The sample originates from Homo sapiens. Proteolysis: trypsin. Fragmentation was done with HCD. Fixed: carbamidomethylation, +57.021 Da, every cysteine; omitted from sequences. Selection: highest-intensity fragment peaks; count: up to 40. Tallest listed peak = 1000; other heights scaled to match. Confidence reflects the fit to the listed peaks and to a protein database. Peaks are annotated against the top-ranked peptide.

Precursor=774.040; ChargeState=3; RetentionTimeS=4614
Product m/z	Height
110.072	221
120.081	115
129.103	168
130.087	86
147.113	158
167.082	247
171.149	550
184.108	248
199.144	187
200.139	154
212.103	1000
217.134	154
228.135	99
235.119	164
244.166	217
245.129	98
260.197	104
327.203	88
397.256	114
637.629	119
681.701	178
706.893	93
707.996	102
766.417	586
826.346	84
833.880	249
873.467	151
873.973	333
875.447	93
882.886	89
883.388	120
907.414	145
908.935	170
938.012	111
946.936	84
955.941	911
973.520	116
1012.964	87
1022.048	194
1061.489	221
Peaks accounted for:
| m/z | ion |
|---|---|
| 110.07 | Imm-H |
| 120.08 | Imm-F |
| 129.10 | y1-H2O+ |
| 130.09 | y1-NH3+ |
| 147.11 | y1+ |
| 171.15 | a2+ |
| 199.14 | b2+ |
| 260.20 | y2+ |
| 397.26 | y3+ |
| 708.00 | y18+++ |
| 833.88 | y14++ |
| 875.45 | y6+ |
| 907.41 | y15++ |
| 946.94 | y16-H2O++ |
| 955.94 | y16++ |
| 1012.96 | y17++ |
| 1061.49 | y18++ |
Putative peptide: VVPNPFSESGGDMKEWYHIK (strong)
Mods: none
Theoretical neutral mass: 2319.0994 Da
From protein: DNA ligase 3 (LIG3, P49916)
Protein's organism: Homo sapiens
Precursor neutral mass: 2319.098 Da